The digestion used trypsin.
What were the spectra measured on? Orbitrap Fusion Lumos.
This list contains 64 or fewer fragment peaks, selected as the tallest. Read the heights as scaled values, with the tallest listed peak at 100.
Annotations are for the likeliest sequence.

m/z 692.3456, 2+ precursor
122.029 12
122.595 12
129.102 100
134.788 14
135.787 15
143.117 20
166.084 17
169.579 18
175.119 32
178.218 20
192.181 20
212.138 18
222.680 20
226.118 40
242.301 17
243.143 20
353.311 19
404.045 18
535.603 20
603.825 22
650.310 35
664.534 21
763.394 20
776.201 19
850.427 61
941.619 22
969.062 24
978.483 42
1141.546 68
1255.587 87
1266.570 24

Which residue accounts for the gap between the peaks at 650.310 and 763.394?
Here the gap is 113.084, a match for leucine or isoleucine (L/I) with its residue mass of 113.084.

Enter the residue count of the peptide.
11 amino acid residues.

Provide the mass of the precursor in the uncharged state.
Using (m/z − 1.00728) × 2, the mass is 1382.677 Da.

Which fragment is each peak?
175.119 y1; 226.118 b2-NH3; 243.143 b2; 650.310 y5; 763.394 y6; 850.427 y7; 978.483 y8; 1141.546 y9; 1255.587 y10

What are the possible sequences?
KNYQSIVNMMR
Match confidence: 99%

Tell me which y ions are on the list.
y1, y5, y6, y7, y8, y9 and y10.

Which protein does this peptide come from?
Candidate alpha-glycosyltransferase Glycosyltransferase family 4 (Fjoh_2517, A5FGX9), residues 194 to 204.

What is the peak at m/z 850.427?
m/z 850.427 represents y7, namely the last 7 residues (SIVNMMR), charge 1+.